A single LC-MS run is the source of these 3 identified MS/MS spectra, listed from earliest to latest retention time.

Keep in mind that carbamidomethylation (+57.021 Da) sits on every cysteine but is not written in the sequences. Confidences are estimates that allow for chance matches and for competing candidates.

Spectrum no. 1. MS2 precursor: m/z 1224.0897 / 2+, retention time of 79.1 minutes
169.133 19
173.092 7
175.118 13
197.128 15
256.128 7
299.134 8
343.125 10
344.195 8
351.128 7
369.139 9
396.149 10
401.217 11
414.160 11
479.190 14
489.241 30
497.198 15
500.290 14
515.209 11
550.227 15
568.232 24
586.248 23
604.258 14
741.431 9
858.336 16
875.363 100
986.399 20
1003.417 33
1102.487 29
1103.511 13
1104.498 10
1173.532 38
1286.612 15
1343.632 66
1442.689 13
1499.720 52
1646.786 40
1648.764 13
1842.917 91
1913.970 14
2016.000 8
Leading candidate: DGSTATAPVFGVGLAVQPCEGQER via the M+1 peak - 0.99
Protein match: N-methylhydantoinase (MSMEI_3878, I7GB01)
Residues: 408-431
Order not shown by the fragments: D1-T6, P8-V9, P18-E20, G21-E23
Peak identities:
* 169.133 = int(PV-CO)
* 173.092 = int(TA)
* 175.118 = y1
* 197.128 = int(PV)
* 343.125 = b4-H2O
* 344.195 = int(PVF)
* 401.217 = int(PVFG)
* 414.160 = b5-H2O
* 489.241 = y4
* 515.209 = b6-H2O
* 586.248 = b7-H2O
* 604.258 = b7
* 858.336 = y7-NH3
* 875.363 = y7
* 986.399 = y8-NH3
* 1003.417 = y8
* 1102.487 = y9
* 1173.532 = y10
* 1286.612 = y11
* 1343.632 = y12
* 1442.689 = y13
* 1499.720 = y14
* 1646.786 = y15
* 1842.917 = y17
* 1913.970 = y18

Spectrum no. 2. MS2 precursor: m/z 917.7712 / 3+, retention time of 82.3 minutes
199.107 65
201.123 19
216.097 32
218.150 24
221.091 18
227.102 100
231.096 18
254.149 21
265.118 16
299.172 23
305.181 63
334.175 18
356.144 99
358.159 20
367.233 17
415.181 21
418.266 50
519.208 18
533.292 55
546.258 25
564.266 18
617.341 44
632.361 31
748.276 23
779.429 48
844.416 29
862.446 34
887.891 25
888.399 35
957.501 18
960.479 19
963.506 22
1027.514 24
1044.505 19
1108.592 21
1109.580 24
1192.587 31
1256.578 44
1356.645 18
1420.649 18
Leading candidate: GQLTEYGLIPEEYGGDTM(ox)FVDISAK via the M+2 peak - 0.90
Protein match: Translation initiation factor IF-2 (infB, I7FJV9)
Residues: 557-581
Order not shown by the fragments: G1-L3, T4-I9, P10-Y13, G14-D16, T17-M18, A24-K25
Peak identities:
* 201.123 = y2-NH3
* 218.150 = y2
* 299.172 = b3
* 305.181 = y3
* 334.175 = int(YGL)
* 356.144 = int(PEE)
* 418.266 = y4
* 519.208 = int(PEEY)
* 533.292 = y5
* 632.361 = y6
* 779.429 = y7
* 844.416 = b8-H2O
* 887.891 = y16²⁺
* 888.399 = y16²⁺+i
* 957.501 = b9-H2O
* 1027.514 = y9
* 1192.587 = y12-CH4SO
* 1256.578 = y12

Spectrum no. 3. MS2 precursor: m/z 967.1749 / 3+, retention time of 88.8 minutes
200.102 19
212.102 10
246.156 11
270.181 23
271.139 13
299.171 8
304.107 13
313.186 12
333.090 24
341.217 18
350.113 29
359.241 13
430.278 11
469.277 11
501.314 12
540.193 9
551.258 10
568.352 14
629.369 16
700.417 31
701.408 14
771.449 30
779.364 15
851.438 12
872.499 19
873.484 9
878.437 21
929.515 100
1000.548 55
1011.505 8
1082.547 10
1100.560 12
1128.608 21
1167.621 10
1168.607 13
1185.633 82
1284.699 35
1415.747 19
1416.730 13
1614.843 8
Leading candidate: GVIAQVESTGSALAAQMVGQAGTAAQAALAR via the M+1 peak - 0.99
Protein match: ESAT-6-like protein EsxB (esxB, A0QNJ5)
Residues: 27-57
Order not shown by the fragments: G1-I3, E7-A12, L13-A14, A15-Q16, M17-V18, A30-R31
Peak identities:
* 200.102 = int(AQ)
* 246.156 = y2
* 270.181 = b3
* 271.139 = int(AAQ)
* 299.171 = int(AQV)
* 313.186 = int(IAQ)
* 341.217 = b4
* 359.241 = y3
* 430.278 = y4
* 469.277 = b5
* 501.314 = y5
* 568.352 = b6
* 629.369 = y6
* 700.417 = y7
* 771.449 = y8
* 872.499 = y9
* 929.515 = y10
* 1000.548 = y11
* 1011.505 = b11-H2O
* 1082.547 = b12-H2O
* 1100.560 = b12
* 1128.608 = y12
* 1167.621 = y13-H2O
* 1168.607 = y13-NH3
* 1185.633 = y13
* 1284.699 = b14
* 1415.747 = y15

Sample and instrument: The sample was sourced from Mycolicibacterium smegmatis MC2 155. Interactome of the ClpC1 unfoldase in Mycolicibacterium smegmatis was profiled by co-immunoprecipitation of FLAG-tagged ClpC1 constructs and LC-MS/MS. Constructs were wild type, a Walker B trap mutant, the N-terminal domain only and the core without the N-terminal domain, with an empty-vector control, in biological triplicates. Recorded for this sample: strain: MC2155; treatment: anti-FLAG co-immunoprecipitation. The digesting enzyme was trypsin. Instrument = Q Exactive.